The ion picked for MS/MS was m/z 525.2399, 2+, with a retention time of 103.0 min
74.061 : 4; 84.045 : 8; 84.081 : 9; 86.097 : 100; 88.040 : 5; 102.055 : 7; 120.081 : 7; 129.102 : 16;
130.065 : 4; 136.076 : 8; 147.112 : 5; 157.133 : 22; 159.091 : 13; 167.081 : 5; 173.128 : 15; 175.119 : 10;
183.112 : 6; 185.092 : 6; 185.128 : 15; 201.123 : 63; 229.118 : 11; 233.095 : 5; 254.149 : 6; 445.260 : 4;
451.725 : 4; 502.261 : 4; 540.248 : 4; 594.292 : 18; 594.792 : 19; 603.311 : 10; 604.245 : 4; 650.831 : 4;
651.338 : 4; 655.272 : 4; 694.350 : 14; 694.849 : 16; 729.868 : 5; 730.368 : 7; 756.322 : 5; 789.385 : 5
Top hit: EMWTETPR (confidence 90%)
Modified residues: none; Error: +0.4 ppm; Explained intensity: 14%; Cleavages seen: 4 of 7; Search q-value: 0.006; Protein: Small nuclear ribonucleoprotein Sm D2 (TRIADDRAFT_57149, B3S0R9); Position in protein: 124-131; Residues whose order the peaks leave open: E1-M2, E5-P7
Peak identities: 175.119 -> y1 | 502.261 -> y4 | 603.311 -> y5 | 789.385 -> y6 | 102.055 -> a1 | 233.095 -> a2 | 74.061 -> T immonium | 84.045 -> E-18 immonium | 159.091 -> W immonium

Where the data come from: Species: Trichoplax sp. H2. The sample: material: whole animals. Protein digestion was performed with trypsin. MS instrument: Q Exactive | fragmentation: HCD.